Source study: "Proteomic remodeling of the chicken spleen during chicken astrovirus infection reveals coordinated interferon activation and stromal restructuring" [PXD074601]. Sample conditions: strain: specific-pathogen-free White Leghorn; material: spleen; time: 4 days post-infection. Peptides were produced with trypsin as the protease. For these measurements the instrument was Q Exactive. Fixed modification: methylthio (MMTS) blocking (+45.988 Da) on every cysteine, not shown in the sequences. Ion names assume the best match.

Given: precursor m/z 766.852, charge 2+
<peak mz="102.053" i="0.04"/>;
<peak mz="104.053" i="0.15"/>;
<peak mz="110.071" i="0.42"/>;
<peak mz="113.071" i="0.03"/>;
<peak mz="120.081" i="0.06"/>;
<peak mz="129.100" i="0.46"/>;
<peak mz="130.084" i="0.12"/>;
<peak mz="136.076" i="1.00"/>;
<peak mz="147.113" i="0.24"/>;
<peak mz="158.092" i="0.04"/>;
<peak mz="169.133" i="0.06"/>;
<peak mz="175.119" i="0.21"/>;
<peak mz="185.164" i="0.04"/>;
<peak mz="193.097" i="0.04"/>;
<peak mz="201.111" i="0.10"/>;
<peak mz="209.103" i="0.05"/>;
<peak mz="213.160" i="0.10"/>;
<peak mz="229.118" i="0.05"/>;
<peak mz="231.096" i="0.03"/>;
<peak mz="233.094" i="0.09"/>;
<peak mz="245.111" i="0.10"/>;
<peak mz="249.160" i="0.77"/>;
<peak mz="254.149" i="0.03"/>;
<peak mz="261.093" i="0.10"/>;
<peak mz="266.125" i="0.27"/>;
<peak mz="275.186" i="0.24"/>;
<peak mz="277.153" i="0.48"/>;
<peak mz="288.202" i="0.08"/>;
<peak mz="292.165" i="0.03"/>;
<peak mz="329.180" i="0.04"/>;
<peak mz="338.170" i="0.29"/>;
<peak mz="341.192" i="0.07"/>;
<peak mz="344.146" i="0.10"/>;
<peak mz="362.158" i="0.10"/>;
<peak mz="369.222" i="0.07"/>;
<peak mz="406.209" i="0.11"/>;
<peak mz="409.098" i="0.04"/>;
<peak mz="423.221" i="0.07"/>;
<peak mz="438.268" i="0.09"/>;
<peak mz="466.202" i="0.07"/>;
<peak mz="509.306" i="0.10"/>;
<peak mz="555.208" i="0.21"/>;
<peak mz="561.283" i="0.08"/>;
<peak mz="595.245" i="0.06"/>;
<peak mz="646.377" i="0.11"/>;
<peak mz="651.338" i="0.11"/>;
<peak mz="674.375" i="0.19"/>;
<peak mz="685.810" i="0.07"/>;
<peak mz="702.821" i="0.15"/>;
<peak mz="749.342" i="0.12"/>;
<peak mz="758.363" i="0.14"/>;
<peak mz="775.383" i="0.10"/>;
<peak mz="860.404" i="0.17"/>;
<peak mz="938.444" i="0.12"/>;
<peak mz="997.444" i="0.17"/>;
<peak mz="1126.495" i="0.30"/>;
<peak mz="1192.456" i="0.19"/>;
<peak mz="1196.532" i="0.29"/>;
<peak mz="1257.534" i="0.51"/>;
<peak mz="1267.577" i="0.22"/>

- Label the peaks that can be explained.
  {"175.119": "y1", "775.383": "y7", "938.444": "y8", "1196.532": "y10", "1267.577": "y11", "702.821": "y12++", "266.125": "b3", "466.202": "b5", "595.245": "b6", "158.092": "y1-NH3", "758.363": "y7-NH3", "102.053": "imm. E", "110.071": "imm. H", "136.076": "imm. Y"}

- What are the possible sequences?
  - AGHAEEYGAETLER [99%]

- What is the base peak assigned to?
  m/z 136.076 corresponds to imm. Y, i.e. the immonium ion of tyrosine.

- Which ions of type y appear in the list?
  y1, y7, y8, y10, y11 and y12.

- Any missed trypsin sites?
  Missed cleavages: none.